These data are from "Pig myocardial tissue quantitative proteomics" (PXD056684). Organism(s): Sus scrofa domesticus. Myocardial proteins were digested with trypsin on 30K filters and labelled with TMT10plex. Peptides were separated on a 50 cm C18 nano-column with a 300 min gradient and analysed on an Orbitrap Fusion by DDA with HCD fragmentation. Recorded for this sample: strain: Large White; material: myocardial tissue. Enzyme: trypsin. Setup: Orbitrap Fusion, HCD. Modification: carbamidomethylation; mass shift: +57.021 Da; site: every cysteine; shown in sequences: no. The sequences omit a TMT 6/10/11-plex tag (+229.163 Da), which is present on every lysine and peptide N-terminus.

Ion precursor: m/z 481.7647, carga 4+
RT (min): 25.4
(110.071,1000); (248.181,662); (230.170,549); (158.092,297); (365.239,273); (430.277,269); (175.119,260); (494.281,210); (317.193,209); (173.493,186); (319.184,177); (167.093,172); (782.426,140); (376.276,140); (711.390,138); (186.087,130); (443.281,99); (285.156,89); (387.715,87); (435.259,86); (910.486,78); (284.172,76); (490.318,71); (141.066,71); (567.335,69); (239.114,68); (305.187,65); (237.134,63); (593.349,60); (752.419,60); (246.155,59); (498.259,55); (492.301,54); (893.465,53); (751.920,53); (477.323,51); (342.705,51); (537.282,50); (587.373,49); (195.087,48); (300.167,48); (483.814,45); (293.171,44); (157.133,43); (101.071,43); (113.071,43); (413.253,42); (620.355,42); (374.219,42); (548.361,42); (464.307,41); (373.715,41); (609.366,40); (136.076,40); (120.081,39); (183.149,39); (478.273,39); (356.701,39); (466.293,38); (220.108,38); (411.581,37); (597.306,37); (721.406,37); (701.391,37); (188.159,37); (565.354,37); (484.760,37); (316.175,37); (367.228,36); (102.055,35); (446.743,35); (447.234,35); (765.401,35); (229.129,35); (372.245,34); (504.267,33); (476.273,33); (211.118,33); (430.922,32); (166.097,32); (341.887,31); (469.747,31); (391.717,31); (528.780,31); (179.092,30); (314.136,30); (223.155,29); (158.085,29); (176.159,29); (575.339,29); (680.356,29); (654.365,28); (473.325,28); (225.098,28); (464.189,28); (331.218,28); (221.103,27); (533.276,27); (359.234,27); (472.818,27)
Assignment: NAVHTYVQAGSHLAAR
How sure: 0.98
Precursor mass error: +1.0 ppm; Share of listed intensity explained: 43%; Neutral mass: 1923.030 Da; Residues whose order the peaks leave open: N1-T5, Y6-V7
Ions assigned: 101.071 = Imm-Q, 110.071 = Imm-H, 136.076 = Imm-Y, 158.092 = y1-NH3, 175.119 = y1, 229.129 = y2-NH3, 230.170 = cleaved tag, 246.155 = y2, 284.172 = y5^2, 300.167 = y3-NH3, 317.193 = y3, 391.717 = y8^2, 413.253 = y4-NH3, 430.277 = y4, 446.743 = y9-H2O^2, 447.234 = y9-NH3^2, 567.335 = y5, 654.365 = y6, 711.390 = y7, 752.419 = b5, 765.401 = y8-NH3, 782.426 = y8, 893.465 = y9-NH3, 910.486 = y9